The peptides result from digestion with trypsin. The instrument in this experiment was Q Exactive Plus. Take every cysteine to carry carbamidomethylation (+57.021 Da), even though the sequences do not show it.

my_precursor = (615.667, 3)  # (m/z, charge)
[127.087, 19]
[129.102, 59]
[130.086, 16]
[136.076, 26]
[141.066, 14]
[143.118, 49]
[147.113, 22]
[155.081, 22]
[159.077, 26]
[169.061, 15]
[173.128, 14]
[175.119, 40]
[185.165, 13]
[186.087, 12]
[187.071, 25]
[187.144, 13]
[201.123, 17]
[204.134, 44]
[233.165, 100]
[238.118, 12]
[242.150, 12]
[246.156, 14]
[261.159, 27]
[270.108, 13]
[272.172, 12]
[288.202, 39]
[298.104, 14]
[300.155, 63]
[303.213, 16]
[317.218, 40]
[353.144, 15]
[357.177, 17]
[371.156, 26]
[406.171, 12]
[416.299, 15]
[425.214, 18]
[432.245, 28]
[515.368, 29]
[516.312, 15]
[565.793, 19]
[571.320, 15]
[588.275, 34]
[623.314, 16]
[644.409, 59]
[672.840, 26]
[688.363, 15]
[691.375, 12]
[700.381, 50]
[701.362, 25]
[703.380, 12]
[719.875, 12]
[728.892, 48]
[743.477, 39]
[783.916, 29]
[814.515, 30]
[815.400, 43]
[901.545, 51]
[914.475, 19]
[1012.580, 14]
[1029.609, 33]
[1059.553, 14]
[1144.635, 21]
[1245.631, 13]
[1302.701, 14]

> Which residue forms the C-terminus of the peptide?
Lysine, symbol K.

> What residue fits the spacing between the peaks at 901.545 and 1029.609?
The gap amounts to 128.064; the matching residue is glutamine (Q) at residue mass 128.059.

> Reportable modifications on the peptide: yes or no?
Negative.

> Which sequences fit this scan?
FLQGPGTDQSAVEVIRK 99%

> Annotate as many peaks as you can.
127.087 internal GP-28
129.102 y1-18
130.086 y1-17
141.066 internal GT-18
147.113 y1
155.081 internal GP
159.077 internal GT
186.087 internal QG
233.165 a2
242.150 internal LQ
261.159 b2
300.155 internal AVE
303.213 y2
371.156 internal PGTD
416.299 y3
515.368 y4
644.409 y5
691.375 y13-18^2+
700.381 y13^2+
701.362 b7
728.892 y14^2+
743.477 y6
783.916 y15-18^2+
814.515 y7
901.545 y8
1012.580 y9-17
1029.609 y9
1144.635 y10
1302.701 y12

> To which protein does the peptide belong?
PAS domain-containing protein (PTTT1_LOCUS11908, A0A8J9TH90), residues 48 to 64.

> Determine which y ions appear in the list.
y1, y2, y3, y4, y5, y6, y7, y8, y9, y10, y12, y13 and y14.

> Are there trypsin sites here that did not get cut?
1 missed, following R16.

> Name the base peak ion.
m/z 233.165 is assigned as a2, that is, the first 2 residues (FL), charge 1+, minus CO.